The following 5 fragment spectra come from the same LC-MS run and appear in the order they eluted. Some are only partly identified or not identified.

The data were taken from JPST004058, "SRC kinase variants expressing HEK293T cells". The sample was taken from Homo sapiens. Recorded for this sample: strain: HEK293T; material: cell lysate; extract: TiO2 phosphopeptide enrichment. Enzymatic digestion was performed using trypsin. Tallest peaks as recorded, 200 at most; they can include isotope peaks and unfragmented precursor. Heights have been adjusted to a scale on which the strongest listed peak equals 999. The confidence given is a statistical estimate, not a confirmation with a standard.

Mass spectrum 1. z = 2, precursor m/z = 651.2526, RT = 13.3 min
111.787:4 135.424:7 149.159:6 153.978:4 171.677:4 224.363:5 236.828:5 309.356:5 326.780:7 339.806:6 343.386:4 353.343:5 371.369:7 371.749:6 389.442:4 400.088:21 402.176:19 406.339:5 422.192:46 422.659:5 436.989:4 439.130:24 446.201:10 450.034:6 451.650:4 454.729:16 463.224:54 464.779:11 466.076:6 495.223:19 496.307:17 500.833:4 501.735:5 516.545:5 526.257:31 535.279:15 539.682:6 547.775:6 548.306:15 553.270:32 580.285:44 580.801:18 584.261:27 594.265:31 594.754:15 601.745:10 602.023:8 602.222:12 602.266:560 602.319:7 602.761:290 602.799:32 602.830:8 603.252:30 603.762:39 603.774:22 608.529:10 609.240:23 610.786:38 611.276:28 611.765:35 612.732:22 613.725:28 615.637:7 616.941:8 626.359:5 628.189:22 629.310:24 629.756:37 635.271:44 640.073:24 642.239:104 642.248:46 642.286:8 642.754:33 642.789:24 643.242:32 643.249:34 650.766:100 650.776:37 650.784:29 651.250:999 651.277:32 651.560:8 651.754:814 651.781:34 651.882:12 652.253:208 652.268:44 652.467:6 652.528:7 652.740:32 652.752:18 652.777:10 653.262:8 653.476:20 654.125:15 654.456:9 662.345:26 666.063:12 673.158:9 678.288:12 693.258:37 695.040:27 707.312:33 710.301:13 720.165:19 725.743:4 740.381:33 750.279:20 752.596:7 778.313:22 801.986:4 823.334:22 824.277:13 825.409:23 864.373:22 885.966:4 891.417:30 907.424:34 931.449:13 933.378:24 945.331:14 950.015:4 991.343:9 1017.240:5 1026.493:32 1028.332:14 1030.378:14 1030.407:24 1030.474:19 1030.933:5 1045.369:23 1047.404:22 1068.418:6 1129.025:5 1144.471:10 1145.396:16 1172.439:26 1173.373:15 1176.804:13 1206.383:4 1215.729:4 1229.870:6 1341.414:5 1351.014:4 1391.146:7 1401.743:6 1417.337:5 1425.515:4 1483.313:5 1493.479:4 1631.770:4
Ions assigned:
* 693.26 = y5
* 750.28 = y6 +G
* 1030.38 = y8 +S[+79.9663]L
* 1145.40 = y9 +D
* 439.13 = b3 +RDS[+79.9663]
* 609.24 = b5 +LG
* 710.30 = b6 +T
* 1047.40 = y9-H3PO4
* 602.27 = precursor-H3PO4 2+
* 642.25 = precursor-H2O 2+
* 651.25 = precursor 2+
* 642.75 = precursor-H2O 2+ M+1
* 643.25 = precursor-H2O 2+ M+2
* 651.75 = precursor 2+ M+1
* 652.25 = precursor 2+ M+2
Peptide matches:
* RDS[+79.9663]LGTY[+79.9663]SSR - 0.85
* RDS[+79.9663]LGTYS[+79.9663]SR - 0.05
Too few site-determining ions to place the modification firmly.

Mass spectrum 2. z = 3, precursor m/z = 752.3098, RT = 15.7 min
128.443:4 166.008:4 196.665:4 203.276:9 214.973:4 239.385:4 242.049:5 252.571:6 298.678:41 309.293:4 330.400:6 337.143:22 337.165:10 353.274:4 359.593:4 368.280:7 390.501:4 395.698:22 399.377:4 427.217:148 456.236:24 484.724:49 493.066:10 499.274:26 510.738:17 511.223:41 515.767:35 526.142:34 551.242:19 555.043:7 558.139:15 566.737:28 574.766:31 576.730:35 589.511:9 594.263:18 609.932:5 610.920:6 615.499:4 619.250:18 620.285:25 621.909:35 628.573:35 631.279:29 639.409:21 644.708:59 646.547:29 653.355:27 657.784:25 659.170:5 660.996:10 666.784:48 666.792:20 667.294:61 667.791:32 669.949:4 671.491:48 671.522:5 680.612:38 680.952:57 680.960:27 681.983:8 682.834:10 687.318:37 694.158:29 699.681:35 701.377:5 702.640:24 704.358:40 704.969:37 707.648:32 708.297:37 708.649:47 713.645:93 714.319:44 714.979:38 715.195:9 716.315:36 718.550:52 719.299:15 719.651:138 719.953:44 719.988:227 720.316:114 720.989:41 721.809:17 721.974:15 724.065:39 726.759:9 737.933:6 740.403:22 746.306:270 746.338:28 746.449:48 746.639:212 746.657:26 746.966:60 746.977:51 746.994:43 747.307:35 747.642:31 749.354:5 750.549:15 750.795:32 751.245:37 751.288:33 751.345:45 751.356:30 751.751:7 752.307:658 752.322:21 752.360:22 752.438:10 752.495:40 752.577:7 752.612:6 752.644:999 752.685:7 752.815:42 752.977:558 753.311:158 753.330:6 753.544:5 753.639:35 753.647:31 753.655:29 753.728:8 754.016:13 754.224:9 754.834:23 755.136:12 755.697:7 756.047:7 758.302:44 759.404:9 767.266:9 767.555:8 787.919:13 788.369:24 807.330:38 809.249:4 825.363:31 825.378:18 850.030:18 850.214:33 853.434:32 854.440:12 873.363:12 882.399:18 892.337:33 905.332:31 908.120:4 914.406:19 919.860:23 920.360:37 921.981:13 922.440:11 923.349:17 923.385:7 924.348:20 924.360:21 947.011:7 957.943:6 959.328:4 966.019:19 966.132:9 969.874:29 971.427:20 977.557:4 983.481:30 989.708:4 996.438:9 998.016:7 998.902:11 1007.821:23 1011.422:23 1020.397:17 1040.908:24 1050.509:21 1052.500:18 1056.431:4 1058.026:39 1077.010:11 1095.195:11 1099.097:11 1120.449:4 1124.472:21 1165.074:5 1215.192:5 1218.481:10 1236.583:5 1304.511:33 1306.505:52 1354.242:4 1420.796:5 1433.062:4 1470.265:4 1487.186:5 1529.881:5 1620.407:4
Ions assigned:
* 456.24 = y4
* 853.43 = y8
* 427.22 = y8 2+
* 666.79 = y12 2+
* 919.86 = y16 2+
* 923.35 = b8
* 1020.40 = b9 +P
* 1040.91 = b19 2+
* 1050.51 = y10-H3PO4
* 657.78 = y12-H2O 2+
* 914.41 = y17-H3PO4 2+
* 1011.42 = y18-NH3 2+
* 825.38 = b8-H3PO4
* 905.33 = b8-H2O
* 922.44 = b9-H3PO4
* 1218.48 = b11-NH3
* 1304.51 = b12-H3PO4
* 758.30 = b14-H3PO4 2+
* 719.65 = precursor-H3PO4 3+
* 746.31 = precursor-H2O 3+
* 752.31 = precursor 3+
* 719.99 = precursor-H3PO4 3+ M+1
* 720.32 = precursor-H3PO4 3+ M+2
* 746.64 = precursor-H2O 3+ M+1
* 746.98 = precursor-H2O 3+ M+2
* 747.31 = precursor-H2O 3+ M+3
* 854.44 = y8 M+1
* 920.36 = y16 2+ M+1
* 924.35 = b8 M+1
Peptide matches:
* ESLSTHTS[+79.9663]PSQS[+79.9663]PNSVHGSR - 0.25
* ESLST[+79.9663]HTSPSQS[+79.9663]PNSVHGSR - 0.15
* ESLS[+79.9663]THTSPSQS[+79.9663]PNSVHGSR - 0.15
* ESLSTHT[+79.9663]SPSQS[+79.9663]PNSVHGSR - 0.05
Too few site-determining ions to place the modification firmly.

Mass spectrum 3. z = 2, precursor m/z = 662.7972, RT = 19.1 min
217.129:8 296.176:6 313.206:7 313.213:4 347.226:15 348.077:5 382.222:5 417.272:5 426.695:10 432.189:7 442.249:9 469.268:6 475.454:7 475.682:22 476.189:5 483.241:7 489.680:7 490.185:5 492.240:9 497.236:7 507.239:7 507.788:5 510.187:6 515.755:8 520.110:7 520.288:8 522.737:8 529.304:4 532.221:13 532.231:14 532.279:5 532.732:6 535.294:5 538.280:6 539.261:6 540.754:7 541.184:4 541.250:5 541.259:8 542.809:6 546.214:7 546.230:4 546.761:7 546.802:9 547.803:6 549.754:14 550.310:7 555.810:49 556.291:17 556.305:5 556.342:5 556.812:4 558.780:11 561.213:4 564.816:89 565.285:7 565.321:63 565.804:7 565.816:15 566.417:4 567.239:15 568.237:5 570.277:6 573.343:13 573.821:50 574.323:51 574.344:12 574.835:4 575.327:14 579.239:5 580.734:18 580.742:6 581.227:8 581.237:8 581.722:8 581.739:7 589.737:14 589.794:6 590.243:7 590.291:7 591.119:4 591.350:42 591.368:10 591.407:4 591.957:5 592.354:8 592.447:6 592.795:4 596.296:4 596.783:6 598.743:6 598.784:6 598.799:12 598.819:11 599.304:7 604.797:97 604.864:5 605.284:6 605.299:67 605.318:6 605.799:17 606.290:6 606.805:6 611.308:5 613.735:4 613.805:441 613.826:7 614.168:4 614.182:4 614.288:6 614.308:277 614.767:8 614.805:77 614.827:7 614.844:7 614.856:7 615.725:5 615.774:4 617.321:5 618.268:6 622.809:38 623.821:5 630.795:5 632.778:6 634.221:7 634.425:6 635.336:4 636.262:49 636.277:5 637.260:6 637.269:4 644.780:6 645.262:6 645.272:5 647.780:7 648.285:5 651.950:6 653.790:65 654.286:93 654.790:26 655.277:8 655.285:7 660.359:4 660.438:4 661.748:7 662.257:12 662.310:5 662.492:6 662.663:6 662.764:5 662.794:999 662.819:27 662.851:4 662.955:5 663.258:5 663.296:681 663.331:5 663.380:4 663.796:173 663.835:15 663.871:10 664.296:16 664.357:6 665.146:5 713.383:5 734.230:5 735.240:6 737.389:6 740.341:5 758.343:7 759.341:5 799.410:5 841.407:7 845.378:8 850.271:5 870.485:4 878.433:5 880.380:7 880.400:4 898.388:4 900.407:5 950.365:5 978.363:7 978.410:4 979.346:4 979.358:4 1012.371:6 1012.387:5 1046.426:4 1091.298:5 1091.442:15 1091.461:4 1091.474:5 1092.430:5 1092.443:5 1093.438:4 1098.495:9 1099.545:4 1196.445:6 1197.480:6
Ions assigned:
* 347.23 = y3 +LSK
* 591.35 = y5 +PF
* 296.18 = y5 2+
* 758.34 = y6 +S[+79.9663]
* 845.38 = y7 +S
* 1012.37 = y8 +S[+79.9663]
* 313.21 = b2 +RR
* 567.24 = b4 +S[+79.9663]S
* 734.23 = b5 +S[+79.9663]
* 978.36 = b7 +PF
* 489.68 = b7 2+
* 1091.44 = b8 +L
* 546.21 = b8 2+
* 589.74 = b9 2+ +S
* 573.34 = y5-H2O
* 574.32 = y5-NH3
* 660.36 = y6-H3PO4
* 740.34 = y6-H2O
* 382.22 = b3-H3PO4
* 469.27 = b4-H3PO4
* 636.26 = b5-H3PO4
* 880.38 = b7-H3PO4
* 497.24 = b8-H3PO4 2+
* 540.75 = b9-H3PO4 2+
* 580.73 = b9-H2O 2+
* 581.23 = b9-NH3 2+
* 613.81 = precursor-H3PO4 2+
* 653.79 = precursor-H2O 2+
* 654.29 = precursor-NH3 2+
* 662.79 = precursor 2+
* 490.19 = b7 2+ M+1
* 541.26 = b9-H3PO4 2+ M+1
* 568.24 = b4 M+1
* 575.33 = y5-NH3 M+1
* 581.24 = b9-H2O 2+ M+1
* 581.74 = b9-H2O 2+ M+2
* 590.24 = b9 2+ M+1
* 637.26 = b5-H3PO4 M+1
* 637.27 = b5-H3PO4 M+1
* 654.79 = precursor-NH3 2+ M+1
* 759.34 = y6 M+1
* 979.36 = b7 M+1
Peptide matches:
* RRS[+79.9663]SS[+79.9663]PFLSK - 0.60
* RRSS[+79.9663]S[+79.9663]PFLSK - 0.35
Too few site-determining ions to place the modification firmly.

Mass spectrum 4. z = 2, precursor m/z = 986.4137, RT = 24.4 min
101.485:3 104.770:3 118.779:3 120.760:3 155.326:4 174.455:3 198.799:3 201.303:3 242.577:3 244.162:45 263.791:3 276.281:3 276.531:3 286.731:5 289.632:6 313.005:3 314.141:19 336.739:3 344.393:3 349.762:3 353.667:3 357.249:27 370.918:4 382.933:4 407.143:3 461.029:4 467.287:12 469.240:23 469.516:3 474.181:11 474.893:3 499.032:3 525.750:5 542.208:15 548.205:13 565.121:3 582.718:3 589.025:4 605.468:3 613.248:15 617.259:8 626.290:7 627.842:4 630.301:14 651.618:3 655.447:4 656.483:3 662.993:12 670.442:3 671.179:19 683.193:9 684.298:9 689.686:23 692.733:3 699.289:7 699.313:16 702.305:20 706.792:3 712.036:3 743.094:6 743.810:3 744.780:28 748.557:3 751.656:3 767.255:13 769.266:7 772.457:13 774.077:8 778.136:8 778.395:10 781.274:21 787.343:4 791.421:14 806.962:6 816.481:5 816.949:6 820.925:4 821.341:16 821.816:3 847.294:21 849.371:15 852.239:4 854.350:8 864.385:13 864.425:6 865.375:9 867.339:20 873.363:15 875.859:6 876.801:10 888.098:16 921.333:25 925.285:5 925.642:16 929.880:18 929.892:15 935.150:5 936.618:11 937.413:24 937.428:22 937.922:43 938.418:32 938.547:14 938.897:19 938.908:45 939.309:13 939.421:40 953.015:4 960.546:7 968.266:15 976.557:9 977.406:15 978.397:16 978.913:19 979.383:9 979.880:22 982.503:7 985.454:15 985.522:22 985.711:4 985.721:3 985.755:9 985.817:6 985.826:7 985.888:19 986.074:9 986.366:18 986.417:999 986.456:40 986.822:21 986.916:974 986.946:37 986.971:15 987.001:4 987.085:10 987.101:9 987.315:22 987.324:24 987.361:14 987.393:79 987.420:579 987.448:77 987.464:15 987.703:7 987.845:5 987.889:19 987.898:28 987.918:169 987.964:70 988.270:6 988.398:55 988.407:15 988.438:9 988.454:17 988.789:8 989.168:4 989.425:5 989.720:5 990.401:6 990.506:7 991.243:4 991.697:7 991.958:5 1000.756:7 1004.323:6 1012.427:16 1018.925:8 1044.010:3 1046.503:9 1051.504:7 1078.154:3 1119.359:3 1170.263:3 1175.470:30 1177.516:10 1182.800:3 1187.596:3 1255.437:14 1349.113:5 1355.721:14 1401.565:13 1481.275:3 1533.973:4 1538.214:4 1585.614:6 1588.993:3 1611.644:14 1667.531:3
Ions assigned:
* 244.16 = y2 +PK
* 357.25 = y3 +L
* 778.40 = y6 +YEE
* 1051.50 = y9 +GSE
* 1585.61 = y13
* 921.33 = b8
* 864.39 = b16-H3PO4 2+
* 937.43 = precursor-H3PO4 2+
* 977.41 = precursor-H2O 2+
* 986.42 = precursor 2+
* 937.92 = precursor-H3PO4 2+ M+1
* 938.42 = precursor-H3PO4 2+ M+2
* 986.92 = precursor 2+ M+1
Peptide matches:
* VASETHS[+79.9663]EGSEYEELPK - 0.55
* VASET[+79.9663]HSEGSEYEELPK - 0.30
* VAS[+79.9663]ETHSEGSEYEELPK - 0.10
Too few site-determining ions to place the modification firmly.

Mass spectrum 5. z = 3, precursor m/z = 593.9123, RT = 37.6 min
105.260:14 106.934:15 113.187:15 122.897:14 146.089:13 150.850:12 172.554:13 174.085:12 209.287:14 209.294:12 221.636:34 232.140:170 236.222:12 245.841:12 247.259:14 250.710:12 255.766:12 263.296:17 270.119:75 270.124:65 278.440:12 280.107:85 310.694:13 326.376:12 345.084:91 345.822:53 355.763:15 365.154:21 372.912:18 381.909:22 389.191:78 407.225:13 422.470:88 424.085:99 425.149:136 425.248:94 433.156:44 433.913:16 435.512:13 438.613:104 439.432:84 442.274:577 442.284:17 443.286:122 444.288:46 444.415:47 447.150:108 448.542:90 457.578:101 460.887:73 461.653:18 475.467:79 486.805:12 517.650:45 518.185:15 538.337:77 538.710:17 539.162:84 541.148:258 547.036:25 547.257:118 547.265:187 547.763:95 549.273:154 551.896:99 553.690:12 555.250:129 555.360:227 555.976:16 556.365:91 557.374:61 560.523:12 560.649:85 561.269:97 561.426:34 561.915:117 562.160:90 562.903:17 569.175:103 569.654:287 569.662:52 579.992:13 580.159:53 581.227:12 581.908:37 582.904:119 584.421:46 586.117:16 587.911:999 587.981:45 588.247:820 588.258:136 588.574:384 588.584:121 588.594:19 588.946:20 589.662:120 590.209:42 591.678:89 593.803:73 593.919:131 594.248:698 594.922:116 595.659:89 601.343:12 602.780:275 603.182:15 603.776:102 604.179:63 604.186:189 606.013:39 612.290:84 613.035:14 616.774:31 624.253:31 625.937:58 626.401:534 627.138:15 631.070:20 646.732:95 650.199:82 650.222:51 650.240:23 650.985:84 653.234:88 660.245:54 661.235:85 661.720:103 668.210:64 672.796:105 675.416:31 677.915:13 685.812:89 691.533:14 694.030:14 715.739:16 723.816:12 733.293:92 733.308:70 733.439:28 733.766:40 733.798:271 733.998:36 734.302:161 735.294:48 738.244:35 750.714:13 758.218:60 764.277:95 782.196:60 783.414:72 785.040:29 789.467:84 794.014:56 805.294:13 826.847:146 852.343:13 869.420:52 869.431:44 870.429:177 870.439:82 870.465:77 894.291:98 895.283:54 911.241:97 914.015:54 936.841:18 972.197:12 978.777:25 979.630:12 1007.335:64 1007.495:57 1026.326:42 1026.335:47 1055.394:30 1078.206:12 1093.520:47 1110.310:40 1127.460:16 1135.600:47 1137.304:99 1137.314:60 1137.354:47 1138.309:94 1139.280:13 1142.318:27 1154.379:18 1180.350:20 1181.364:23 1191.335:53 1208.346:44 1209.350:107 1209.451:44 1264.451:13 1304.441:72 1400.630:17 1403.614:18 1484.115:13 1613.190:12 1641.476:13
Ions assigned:
* 232.14 = y2 +GR
* 442.27 = y4 +PL
* 555.36 = y5 +L
* 626.40 = y6 +A
* 869.43 = y7 +Y[+79.9663]
* 1093.52 = y9 +SH
* 547.27 = y9 2+
* 733.29 = y11 2+ +Y[+79.9663]E
* 425.25 = y4-NH3
* 538.34 = y5-NH3
* 602.78 = y10-H2O 2+
* 541.15 = b3-NH3
* 894.29 = b6-NH3
* 447.15 = b6-H2O 2+
* 1137.31 = b7-NH3
* 1208.35 = b8-NH3
* 604.19 = b8-H2O 2+
* 587.91 = precursor-H2O 3+
* 593.92 = precursor 3+
* 539.16 = int. SHY[+79.9663]A
* 547.76 = y9 2+ M+1
* 556.37 = y5 M+1
* 588.25 = precursor-H2O 3+ M+1
* 588.58 = precursor-H2O 3+ M+2
Peptide matches:
* QWY[+79.9663]ESHY[+79.9663]ALPLGR - 0.80
* QWY[+79.9663]ES[+79.9663]HYALPLGR - 0.15
Too few site-determining ions to place the modification firmly.